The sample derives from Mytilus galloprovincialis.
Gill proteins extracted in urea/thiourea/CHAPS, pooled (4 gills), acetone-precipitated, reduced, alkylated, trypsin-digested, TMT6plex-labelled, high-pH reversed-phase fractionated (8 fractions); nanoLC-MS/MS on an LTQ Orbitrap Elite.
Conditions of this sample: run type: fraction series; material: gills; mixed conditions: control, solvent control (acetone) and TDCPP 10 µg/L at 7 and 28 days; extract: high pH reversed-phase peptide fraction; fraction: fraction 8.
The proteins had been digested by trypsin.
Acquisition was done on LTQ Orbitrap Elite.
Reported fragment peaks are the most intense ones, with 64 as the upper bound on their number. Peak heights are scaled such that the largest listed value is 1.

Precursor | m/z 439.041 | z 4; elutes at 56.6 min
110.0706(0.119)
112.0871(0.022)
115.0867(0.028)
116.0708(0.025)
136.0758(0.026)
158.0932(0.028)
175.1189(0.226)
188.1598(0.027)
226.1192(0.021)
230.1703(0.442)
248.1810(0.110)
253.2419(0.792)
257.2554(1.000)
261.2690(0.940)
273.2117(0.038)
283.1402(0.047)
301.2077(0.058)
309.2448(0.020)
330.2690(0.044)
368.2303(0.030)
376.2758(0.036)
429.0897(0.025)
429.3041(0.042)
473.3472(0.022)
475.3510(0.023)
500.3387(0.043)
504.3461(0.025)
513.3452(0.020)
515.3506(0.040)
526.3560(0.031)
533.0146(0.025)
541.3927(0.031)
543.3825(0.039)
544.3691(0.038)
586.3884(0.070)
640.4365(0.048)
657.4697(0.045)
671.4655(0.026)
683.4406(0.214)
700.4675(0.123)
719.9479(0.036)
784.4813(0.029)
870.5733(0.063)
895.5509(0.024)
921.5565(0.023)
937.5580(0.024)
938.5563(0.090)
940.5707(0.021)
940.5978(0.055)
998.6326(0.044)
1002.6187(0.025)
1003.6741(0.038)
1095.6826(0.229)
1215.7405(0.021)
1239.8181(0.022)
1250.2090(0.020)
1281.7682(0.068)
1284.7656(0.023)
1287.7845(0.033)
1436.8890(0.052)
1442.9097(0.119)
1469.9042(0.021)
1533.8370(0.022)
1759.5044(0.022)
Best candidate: [+229.1629]-AK[+229.1629]PQGLPAK[+229.1629]R [confident]
Modified residues: a TMT 6/10/11-plex tag on the N-terminus, a TMT 6/10/11-plex tag on K2 and a TMT 6/10/11-plex tag on K9
Chemical formula: C71[13C]12H144N19[15N]3O18
Theoretical neutral mass: 1752.1343 Da
Explained intensity: 27%
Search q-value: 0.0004
Source protein: Allograft inflammatory factor 1 (MGAL_10B047657, A0A8B6C981)
Taxon: Mytilus galloprovincialis
Neutral mass: 1752.135 Da
Identified fragments:
175.1189	y1
700.4675	y4
870.5733	y6
998.6326	y7
1095.6826	y8
301.2077	b1
940.5978	b5
158.0932	y1-NH3
515.3506	y2-NH3
586.3884	y3-NH3
683.4406	y4-NH3
273.2117	a1
112.0871	imm. R-NH3
230.1703	intact tag